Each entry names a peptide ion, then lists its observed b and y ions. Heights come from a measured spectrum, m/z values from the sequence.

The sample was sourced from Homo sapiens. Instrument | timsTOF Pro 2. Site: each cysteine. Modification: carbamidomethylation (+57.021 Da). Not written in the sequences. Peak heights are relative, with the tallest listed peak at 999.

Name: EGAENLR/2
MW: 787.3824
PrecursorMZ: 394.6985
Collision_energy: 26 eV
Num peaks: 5
288.203 259 y_2
402.246 361 y_3
531.289 999 y_4
602.326 201 y_5
659.347 455 y_6

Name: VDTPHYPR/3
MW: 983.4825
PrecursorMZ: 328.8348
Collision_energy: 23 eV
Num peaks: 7
272.172 428 y_2
286.651 999 y_4++
335.177 549 y_5++
385.701 702 y_6++
435.235 702 y_3
572.294 582 y_4
669.347 560 y_5

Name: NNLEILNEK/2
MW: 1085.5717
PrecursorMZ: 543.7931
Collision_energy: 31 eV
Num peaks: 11
229.093 547 b_2
276.155 701 y_2
342.177 519 b_3
390.198 643 y_3
471.220 259 b_4
503.282 999 y_4
616.366 855 y_5
697.388 509 b_6
745.409 557 y_6
858.493 567 y_7
972.536 288 y_8

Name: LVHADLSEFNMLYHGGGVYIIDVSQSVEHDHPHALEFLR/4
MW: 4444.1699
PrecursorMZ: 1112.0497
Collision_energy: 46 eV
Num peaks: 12
350.219 863 b_3
421.256 999 b_4
536.283 169 b_5
563.780 796 b_10++
629.300 677 b_11++
649.367 643 b_6
686.349 694 y_11++
865.441 186 b_8
1012.510 169 b_9
1109.043 762 b_20++
1171.598 931 y_20++
1500.734 372 y_12

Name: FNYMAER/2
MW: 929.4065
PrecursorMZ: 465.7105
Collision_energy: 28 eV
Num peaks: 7
262.119 246 b_2
304.162 177 y_2
375.199 622 y_3
425.182 115 b_3
506.239 653 y_4
669.302 999 y_5
783.345 277 y_6